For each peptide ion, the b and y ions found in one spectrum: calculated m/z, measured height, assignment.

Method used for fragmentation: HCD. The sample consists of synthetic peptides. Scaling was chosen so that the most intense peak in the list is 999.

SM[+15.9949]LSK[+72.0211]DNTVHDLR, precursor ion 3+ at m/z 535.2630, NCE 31
175.1190 387 y1
235.0747 722 b2
270.6481 139 y4^2
288.2030 999 y2
320.1823 72 y5^2
348.1588 113 b3
370.7061 41 y6^2
403.2299 285 y3
427.7276 81 y7^2
435.1908 30 b4
540.2889 520 y4
585.2991 318 y9^2
628.8151 377 y10^2
639.3573 183 y5
658.7930 9 b11^2
685.3572 557 y11^2
740.4050 100 y6
750.3339 7 b6
854.4479 198 y7
864.3768 6 b7
969.4749 574 y8
1064.4928 7 b9
1169.5909 42 y9
1256.6229 12 y10

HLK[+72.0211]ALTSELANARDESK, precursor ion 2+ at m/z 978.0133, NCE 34
147.1128 224 y1
251.1503 999 b2
363.1874 143 y3
451.2664 282 b3
522.3035 361 b4
635.3875 123 b5
736.4352 128 b6
890.4326 102 y8
909.4838 108 y16^2
1003.5167 264 y9
1219.5913 393 y11
1320.6390 679 y12
1433.7230 403 y13
1504.7601 505 y14
1704.8762 716 y15

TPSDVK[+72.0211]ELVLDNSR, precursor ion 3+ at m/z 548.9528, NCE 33
175.1190 112 y1
199.1077 44 b2
262.1510 24 y2
286.1397 23 b3
302.6561 23 y5^2
350.6792 89 b6^2
376.1939 302 y3
401.1667 87 b4
415.2005 59 b7^2
471.7426 12 b8^2
491.2209 482 y4
500.2351 154 b5
604.3049 999 y5
700.3512 135 b6
703.3734 428 y6
816.4574 107 y7
829.3938 377 b7
942.4778 114 b8
945.5000 60 y8
1041.5463 21 b9

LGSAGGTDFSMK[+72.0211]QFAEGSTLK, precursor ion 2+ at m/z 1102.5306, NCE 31
147.1128 304 y1
171.1128 189 b2
258.1448 316 b3
260.1969 231 y2
329.1819 238 b4
361.2445 223 y3
386.2034 133 b5
443.2249 212 b6
448.2766 181 y4
505.2980 999 y5
612.7819 46 b12^2
634.3406 738 y6
656.3343 63 y11^2
659.2995 419 b8
676.8112 40 b13^2
699.8503 35 y12^2
705.3777 675 y7
750.3454 86 b14^2
806.3679 257 b9
852.4462 829 y8
878.8960 15 b17^2
893.4000 184 b10
909.9326 24 y16^2
938.4433 285 y17^2
973.9619 43 y18^2
980.5048 597 y9
1017.4778 176 y19^2
1024.4404 97 b11
1029.4779 48 b20^2
1045.9886 55 y20^2
1180.6208 859 y10
1224.5565 100 b12
1311.6613 646 y11
1398.6934 886 y12
1499.6835 44 b14
1545.7617 355 y13
1570.7206 21 b15
1660.7887 227 y14
1699.7632 25 b16
1756.7847 17 b17
1761.8364 146 y15
1818.8578 129 y16
1843.8167 7 b18
1875.8793 120 y17

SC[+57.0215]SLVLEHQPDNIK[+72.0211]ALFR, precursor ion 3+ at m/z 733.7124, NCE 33
175.1190 114 y1
322.1874 65 y2
353.7159 13 y5^2
435.2714 60 y3
506.3085 171 y4
573.3193 57 y9^2
705.8781 108 y11^2
706.4246 189 y5
747.3563 7 b13^2
770.3994 25 y12^2
819.5087 66 y6
826.9414 79 y13^2
876.4756 90 y14^2
933.0176 32 y15^2
933.5516 174 y7
976.5336 161 y16^2
1048.5786 45 y8
1145.6313 999 y9
1273.6899 204 y10
1410.7488 84 y11
1539.7914 39 y12
1652.8755 12 y13